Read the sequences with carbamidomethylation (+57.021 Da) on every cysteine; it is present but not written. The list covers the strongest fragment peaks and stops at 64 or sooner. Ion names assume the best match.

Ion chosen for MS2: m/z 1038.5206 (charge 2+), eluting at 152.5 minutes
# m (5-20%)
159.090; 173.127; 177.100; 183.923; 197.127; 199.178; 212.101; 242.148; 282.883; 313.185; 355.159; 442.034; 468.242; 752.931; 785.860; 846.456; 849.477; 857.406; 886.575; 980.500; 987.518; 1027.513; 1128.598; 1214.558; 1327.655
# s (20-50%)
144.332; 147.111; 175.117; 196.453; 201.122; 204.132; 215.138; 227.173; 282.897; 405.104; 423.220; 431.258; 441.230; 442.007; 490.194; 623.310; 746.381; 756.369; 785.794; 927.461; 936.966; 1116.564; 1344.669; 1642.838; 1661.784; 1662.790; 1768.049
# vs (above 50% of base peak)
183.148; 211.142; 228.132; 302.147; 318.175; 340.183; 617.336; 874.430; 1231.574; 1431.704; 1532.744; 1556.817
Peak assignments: 147.111 -> y1 +K; 204.132 -> y2 +G; 318.175 -> y3 +N; 431.258 -> y4 +L; 617.336 -> y5 +W; 746.381 -> y6 +E; 874.430 -> y7 +Q; 987.518 -> y8 +I; 1116.564 -> y9 +E; 1231.574 -> y10 +D; 1344.669 -> y11 +L; 1431.704 -> y12 +S; 1532.744 -> y13 +T; 1661.784 -> y14 +E; 302.147 -> b3 +GFP; 857.406 -> y7-NH3; 1214.558 -> y10-NH3; 1327.655 -> y11-NH3; 927.461 -> y16-H2O 2+; 177.100 -> a2; 340.183 -> internal-PLE; 441.230 -> internal-PLET; 159.090 -> Imm-W; 1662.790 -> y14 13C
Sequence: GFPLETSLDEIQEWLNGK
Estimated confidence: 99%
Formula: C94H142N22O31 | Explained intensity: 44% | Cleavages seen: 15 of 17 | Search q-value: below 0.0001 | Organism: Sparus aurata | Observed mass: 2075.027 Da

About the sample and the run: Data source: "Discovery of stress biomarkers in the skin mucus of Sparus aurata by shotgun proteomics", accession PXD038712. The origin of the sample is Sparus aurata. Sample conditions: material: skin mucus; treatment: repeated net-handling. Protease used: trypsin. Run on Q Exactive.